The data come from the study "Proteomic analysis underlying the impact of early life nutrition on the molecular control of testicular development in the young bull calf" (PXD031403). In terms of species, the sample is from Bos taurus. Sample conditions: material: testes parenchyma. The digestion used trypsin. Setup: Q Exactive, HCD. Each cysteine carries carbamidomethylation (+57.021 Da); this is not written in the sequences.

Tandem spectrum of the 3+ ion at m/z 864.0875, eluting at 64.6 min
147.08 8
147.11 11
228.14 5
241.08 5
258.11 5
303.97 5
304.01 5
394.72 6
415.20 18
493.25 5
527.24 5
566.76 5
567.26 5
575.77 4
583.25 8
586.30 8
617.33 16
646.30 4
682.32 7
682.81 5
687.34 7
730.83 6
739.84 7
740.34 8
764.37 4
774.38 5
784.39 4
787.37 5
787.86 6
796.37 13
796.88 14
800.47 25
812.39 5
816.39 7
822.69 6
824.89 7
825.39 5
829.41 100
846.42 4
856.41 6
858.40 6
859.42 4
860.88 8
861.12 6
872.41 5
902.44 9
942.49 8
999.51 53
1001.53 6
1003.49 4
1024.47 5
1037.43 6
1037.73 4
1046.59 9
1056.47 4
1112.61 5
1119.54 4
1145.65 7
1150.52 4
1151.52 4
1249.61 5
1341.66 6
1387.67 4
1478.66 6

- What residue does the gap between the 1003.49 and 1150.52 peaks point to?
  They sit 147.03 apart, and that matches methionine (M) with oxidation (residue mass 147.04).

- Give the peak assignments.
  m/z 147.11: y1
m/z 617.33: y6
m/z 829.41: y8
m/z 415.20: y8++
m/z 942.49: y9
m/z 999.51: y10
m/z 1112.61: y11
m/z 1341.66: y13
m/z 586.30: b5
m/z 687.34: b6
m/z 774.38: b7
m/z 902.44: b8
m/z 1003.49: b9
m/z 1150.52: b10
m/z 575.77: b10++
m/z 682.81: b12++
m/z 1478.66: b13
m/z 739.84: b13++
m/z 796.37: b14++
m/z 824.89: b15++
m/z 812.39: y8-NH3
m/z 1119.54: y21-NH3++
m/z 493.25: b9-H2O++
m/z 566.76: b10-H2O++
m/z 567.26: b10-NH3++
m/z 730.83: b13-H2O++
m/z 787.37: b14-H2O++
m/z 787.86: b14-NH3++
m/z 816.39: b15-NH3++
m/z 872.41: b16-H2O++
m/z 858.40: prec-NH3+++
m/z 228.14: int NL
m/z 258.11: int QE
m/z 740.34: b13++ isotope
m/z 796.88: b14++ isotope
m/z 1151.52: b10 isotope

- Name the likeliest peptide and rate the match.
  1. TAYHLTSQTM[Oxidation]VDNLGLPDGQEGVK (secure, 99%)

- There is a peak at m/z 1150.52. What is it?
  m/z 1150.52 = b10; the first 10 residues (TAYHLTSQTM), charge 1+.

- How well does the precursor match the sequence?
  The theoretical m/z is 864.0866, which gives an error of +1.0 ppm.